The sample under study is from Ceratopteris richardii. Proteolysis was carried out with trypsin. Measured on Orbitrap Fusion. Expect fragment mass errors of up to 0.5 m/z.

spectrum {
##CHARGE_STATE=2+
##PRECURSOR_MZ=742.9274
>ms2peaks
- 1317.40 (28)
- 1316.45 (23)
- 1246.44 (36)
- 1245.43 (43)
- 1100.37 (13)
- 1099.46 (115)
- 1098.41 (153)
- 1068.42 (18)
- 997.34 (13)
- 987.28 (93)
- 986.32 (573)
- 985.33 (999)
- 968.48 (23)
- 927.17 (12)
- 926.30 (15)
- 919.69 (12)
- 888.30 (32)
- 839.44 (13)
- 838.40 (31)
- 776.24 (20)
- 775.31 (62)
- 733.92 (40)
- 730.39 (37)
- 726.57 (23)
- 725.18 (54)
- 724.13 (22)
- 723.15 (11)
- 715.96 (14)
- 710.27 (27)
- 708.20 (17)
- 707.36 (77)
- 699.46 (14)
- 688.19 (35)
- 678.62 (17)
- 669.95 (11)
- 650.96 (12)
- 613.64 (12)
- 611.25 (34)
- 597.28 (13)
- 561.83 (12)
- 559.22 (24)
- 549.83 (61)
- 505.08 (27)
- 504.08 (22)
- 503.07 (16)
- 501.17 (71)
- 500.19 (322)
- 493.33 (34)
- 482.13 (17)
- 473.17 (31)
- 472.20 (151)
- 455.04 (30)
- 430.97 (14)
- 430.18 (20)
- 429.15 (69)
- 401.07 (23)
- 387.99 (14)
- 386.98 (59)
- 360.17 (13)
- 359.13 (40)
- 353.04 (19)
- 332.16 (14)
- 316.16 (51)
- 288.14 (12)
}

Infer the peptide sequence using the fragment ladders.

The neutral mass calculated from the precursor m/z 742.9274 and charge 2+ is 1483.840 Da.

Series: y; read from: C-terminus; start: water plus a proton (19.018):
y ion 401.07: +382.05 = a stretch of undetermined residues
y ion 559.22: +158.15 = maybe A + S, or G + T; order not shown
y ion 688.19: +128.97 = E
y ion 775.31: +87.12 = S
y ion 888.30: +112.99 = L/I
y ion 985.33: +97.03 = P
y ion 1098.41: +113.08 = L/I
y ion 1245.43: +147.02 = F
y ion 1316.45: +71.02 = A
Mass difference, last y ion to MH+: 168.40 = maybe A + P; order not shown

From a start of one proton (1.007), the b ions read from the N-terminal end:
b ion 386.98: +385.97 = a stretch of undetermined residues
b ion 500.19: +113.21 = L/I
b ion 710.27: +210.08 = maybe L/I + P; order not shown
b ion 926.30: +216.03 = maybe D + T, or E + S; order not shown
b ion 997.34: +71.04 = A

Across the two ladders, b 997.34 to the complement of y 401.07: 87.44 = S

Putting the steps together: [gap 168.40]AFLPLSEAS[gap 382.05]. This is not a full sequence. Read L as L or I.

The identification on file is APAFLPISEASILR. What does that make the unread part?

168.40 = AP (calculated 168.090)
382.05 = ILR (calculated 382.269)
Total: 1483.840 Da calculated, 1483.840 Da from the precursor.

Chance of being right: 99%
Peak labels: a4 at 359.13 | b4 at 386.98 | b4 iso1 at 387.99 | y3 at 401.07 | a5 at 472.20 | y9^2 at 493.33 | b5 at 500.19 | b5 iso1 at 501.17 | y10^2 at 549.83 | y5 at 559.22 | y6 at 688.19 | y13^2 at 707.36 | b7 at 710.27 | p-H2O^2 at 733.92 | y7 at 775.31 | y7 iso1 at 776.24 | y8 at 888.30 | b9 at 926.30 | y9 at 985.33 | y9 iso1 at 986.32 | b10 at 997.34 | y10 at 1098.41 | y10 iso1 at 1099.46 | y11 at 1245.43 | y11 iso1 at 1246.44 | y12 at 1316.45